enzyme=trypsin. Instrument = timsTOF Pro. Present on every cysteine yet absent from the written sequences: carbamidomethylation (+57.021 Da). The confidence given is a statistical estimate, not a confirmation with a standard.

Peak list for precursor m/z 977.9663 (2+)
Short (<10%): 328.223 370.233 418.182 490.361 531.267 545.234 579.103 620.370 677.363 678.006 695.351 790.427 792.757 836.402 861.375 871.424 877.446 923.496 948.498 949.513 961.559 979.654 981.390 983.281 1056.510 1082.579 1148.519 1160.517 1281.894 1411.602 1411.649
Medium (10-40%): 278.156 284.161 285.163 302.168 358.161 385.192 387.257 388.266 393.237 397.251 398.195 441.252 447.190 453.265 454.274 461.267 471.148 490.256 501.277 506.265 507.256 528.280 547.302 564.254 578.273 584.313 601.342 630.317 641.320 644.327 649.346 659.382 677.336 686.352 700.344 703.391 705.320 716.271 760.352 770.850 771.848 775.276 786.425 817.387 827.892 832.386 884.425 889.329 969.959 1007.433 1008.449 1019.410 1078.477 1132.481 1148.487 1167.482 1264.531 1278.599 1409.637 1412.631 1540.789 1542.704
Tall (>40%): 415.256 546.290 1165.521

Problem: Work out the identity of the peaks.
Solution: y2 at 278.156, b3-18 at 284.161, b3 at 302.168, TLL internal at 328.223, a4 at 387.257, b4-18 at 397.251, b4 at 415.256, y4 at 506.265, b5-18 at 528.280, b5 at 546.290, b6 at 677.336, y6 at 700.344, y12(2+) at 705.320, y13(2+) at 770.850, b7 at 790.427, b8 at 877.446, b9 at 948.498, y8 at 1007.433, y9 at 1078.477, y10-17 at 1148.487, y10 at 1165.521, y11 at 1278.599, y12 at 1409.637

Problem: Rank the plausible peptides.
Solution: STLLMMISAFCGHDLMK, probability 99%

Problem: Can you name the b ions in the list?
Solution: b3, b4, b5, b6, b7, b8 and b9.

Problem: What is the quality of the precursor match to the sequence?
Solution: Calculated m/z 977.9665 implies an error of -0.2 ppm.

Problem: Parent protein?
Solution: S-adenosylmethionine:tRNA ribosyltransferase-isomerase (queA, A5FMM5), residues 310 to 326.